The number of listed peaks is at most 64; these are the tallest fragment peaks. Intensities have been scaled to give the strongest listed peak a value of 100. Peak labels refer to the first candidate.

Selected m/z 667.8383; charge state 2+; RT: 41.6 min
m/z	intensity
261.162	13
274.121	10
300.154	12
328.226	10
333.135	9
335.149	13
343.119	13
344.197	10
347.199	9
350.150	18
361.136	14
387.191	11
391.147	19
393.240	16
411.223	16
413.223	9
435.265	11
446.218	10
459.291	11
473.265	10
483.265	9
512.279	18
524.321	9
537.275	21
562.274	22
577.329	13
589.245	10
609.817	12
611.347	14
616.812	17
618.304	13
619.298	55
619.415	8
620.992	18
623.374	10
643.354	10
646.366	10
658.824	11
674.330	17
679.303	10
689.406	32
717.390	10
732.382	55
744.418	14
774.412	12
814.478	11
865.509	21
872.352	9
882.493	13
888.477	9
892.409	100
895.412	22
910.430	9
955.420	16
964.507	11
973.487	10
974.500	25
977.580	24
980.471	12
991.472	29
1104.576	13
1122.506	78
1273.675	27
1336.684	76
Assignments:
335.15,y2
562.27,y4
619.30,y5
732.38,y6
892.41,y7
991.47,y8
1122.51,y9
618.30,y10++
344.20,b3
658.82,precursor-H2O++
391.15,MVC[+57.0215] internal
Candidates, best first:
1) VLMVC[+57.0215]LGNIC[+57.0215]R - secure
Elemental formula: C55H99N17O15S3 | Calculated monoisotopic mass: 1333.6669 Da | Error: -3.6 ppm | Explained intensity: 34% | Bond coverage: 8 of 10 | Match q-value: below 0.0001 | Protein match: protein-tyrosine-phosphatase (SAMN05444388_102644, A0A1M5JQ02) | Protein positions: 5-15 | Neutral mass: 1333.662 Da | Residues the ladder does not order: N8-I9, C10-R11

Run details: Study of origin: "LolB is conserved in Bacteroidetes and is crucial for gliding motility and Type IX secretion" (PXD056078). Species of origin: Flavobacterium johnsoniae. Protein cleavage by trypsin. Which instrument? timsTOF Pro.